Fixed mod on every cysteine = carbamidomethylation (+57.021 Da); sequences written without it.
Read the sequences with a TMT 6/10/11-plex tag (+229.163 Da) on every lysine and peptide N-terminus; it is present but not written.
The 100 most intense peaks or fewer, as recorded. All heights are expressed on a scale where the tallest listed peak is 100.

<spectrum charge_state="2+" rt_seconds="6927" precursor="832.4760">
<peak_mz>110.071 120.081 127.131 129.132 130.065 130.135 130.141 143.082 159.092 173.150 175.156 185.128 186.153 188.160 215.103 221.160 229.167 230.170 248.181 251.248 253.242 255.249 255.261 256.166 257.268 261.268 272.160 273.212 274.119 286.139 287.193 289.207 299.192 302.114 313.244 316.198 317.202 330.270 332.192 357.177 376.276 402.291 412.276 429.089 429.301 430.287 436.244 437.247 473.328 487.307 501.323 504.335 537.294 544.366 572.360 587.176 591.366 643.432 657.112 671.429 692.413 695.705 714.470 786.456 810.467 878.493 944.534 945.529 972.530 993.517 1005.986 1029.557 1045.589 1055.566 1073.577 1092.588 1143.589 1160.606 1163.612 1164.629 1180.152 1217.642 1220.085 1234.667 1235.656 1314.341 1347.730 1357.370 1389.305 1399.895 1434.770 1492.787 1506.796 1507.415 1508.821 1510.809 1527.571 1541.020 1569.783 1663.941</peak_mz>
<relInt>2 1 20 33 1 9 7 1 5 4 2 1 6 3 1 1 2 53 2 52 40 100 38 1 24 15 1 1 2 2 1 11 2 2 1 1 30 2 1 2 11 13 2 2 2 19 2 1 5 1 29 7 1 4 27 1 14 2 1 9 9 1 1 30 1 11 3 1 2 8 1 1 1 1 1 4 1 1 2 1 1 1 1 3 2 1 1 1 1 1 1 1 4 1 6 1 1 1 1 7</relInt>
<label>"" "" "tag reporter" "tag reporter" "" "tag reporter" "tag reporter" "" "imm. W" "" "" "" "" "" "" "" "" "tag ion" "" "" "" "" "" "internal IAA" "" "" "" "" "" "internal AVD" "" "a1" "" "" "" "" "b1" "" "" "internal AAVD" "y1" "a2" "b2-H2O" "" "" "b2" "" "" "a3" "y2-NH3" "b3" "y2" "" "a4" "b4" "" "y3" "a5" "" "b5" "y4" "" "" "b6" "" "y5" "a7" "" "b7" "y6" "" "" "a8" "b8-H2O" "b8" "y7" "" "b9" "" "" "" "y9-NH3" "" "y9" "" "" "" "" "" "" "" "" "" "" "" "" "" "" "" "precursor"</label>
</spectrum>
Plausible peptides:
1. SIAAVDWTSQK - 99%
Mods: only the fixed ones
Cleavages seen: 10 of 10

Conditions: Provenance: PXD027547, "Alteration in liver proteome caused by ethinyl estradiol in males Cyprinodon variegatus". In terms of species, the sample is from Cyprinodon variegatus. Conditions of this sample: run type: fraction series; material: liver; sex: male; TMT mix: 5 ethinyl estradiol 100 ng/L pools and 5 solvent control (DMSO) pools; time: 7 days exposure. Peptides were produced with trypsin as the protease. What were the spectra measured on? LTQ Orbitrap Elite.